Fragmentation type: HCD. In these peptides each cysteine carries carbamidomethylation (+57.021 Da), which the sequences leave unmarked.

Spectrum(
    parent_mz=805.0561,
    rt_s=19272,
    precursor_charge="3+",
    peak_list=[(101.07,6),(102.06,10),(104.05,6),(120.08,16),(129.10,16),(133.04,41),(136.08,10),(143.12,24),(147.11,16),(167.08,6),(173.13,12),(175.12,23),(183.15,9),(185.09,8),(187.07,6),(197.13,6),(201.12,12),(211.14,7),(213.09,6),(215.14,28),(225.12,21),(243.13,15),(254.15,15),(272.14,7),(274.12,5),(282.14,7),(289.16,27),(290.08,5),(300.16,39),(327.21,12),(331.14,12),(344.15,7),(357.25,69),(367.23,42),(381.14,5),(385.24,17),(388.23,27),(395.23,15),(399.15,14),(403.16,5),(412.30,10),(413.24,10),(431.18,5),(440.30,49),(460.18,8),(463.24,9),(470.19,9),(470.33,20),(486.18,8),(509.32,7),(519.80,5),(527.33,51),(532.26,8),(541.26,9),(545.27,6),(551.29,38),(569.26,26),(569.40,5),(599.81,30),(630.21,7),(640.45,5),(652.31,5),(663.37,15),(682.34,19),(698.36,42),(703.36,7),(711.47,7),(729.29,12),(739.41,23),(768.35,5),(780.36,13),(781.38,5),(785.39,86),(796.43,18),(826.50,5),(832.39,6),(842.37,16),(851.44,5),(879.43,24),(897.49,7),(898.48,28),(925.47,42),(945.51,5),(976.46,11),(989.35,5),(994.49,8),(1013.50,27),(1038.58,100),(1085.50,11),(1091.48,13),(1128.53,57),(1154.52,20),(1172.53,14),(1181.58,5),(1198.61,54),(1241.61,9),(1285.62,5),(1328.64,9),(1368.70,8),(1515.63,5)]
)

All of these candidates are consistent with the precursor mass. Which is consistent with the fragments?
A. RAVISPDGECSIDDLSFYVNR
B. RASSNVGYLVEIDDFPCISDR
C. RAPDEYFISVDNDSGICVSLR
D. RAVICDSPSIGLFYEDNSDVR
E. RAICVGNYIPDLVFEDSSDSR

The answer is A. Ion matches (b and y): 21 for A, 1 for B, 1 for C, 3 for D and 2 for E.

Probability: 99%
Interpreted peaks: 102.06 = immonium E, 120.08 = immonium F, 133.04 = immonium C(cam), 136.08 = immonium Y, 175.12 = y1+, 272.14 = y2-NH3+, 289.16 = y2+, 327.21 = b3+, 344.15 = internal-IDD, 388.23 = y3+, 399.15 = internal-PDGE, 412.30 = a4+, 431.18 = internal-SIDD, 440.30 = b4+, 463.24 = b9++, 509.32 = b5-H2O+, 527.33 = b5+, 551.29 = y4+, 698.36 = y5+, 739.41 = b7+, 785.39 = y6+, 796.43 = b8+, 898.48 = y7+, 925.47 = b9+, 1013.50 = y8+, 1085.50 = b10+, 1128.53 = y9+, 1154.52 = b11-H2O+, 1172.53 = b11+, 1241.61 = y10+, 1285.62 = b12+, 1328.64 = y11+
Another precursor seems to contribute: ELGICPDDAAVIPIK (2+, m/z 805.93): 147.11 = y1+, 243.13 = b2+, 300.16 = b3+, 357.25 = y3+, 413.24 = b4+, 470.33 = y4+, 569.40 = y5+, 826.50 = y8+, 1038.58 = y10+, 1198.61 = y11+